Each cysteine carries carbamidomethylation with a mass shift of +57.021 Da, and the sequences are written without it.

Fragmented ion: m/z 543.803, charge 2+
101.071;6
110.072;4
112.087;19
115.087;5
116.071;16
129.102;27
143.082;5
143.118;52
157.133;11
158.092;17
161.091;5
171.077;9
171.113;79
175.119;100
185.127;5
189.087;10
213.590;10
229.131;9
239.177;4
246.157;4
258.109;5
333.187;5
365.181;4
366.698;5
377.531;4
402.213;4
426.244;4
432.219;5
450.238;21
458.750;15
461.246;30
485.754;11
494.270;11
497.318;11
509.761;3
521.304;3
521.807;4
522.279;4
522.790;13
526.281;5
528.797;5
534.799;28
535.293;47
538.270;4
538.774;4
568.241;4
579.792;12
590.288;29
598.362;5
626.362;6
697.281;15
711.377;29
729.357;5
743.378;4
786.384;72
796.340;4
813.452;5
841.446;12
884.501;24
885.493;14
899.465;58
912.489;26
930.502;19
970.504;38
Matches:
- VALGREQSAR (confidence 0.99)
Calculated mass: 1085.5942 Da; Explained intensity: 73%; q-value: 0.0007; Measured neutral mass: 1085.591 Da
Fragment matches: 175.12 is y1 | 246.16 is y2 | 333.19 is y3 | 461.25 is y4 | 590.29 is y5 | 402.21 is y7++ | 458.75 is y8++ | 494.27 is y9++ | 171.11 is b2 | 497.32 is b5 | 626.36 is b6 | 841.45 is b8 | 912.49 is b9 | 158.09 is y1-NH3 | 229.13 is y2-NH3 | 729.36 is y6-NH3 | 365.18 is y6-NH3++ | 786.38 is y7-NH3 | 899.47 is y8-NH3 | 450.24 is y8-NH3++ | 970.50 is y9-NH3 | 485.75 is y9-NH3++ | 143.12 is a2 | 598.36 is a6 | 813.45 is a8 | 534.80 is parent-H2O++ | 535.29 is parent-NH3++ | 157.13 is int AL-CO | 185.13 is int AL | 258.11 is int EQ | 101.07 is Imm-Q | 112.09 is Imm-R-NH3

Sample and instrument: The sample was sourced from Mus musculus. The digest was prepared with trypsin. Instrument = Q Exactive.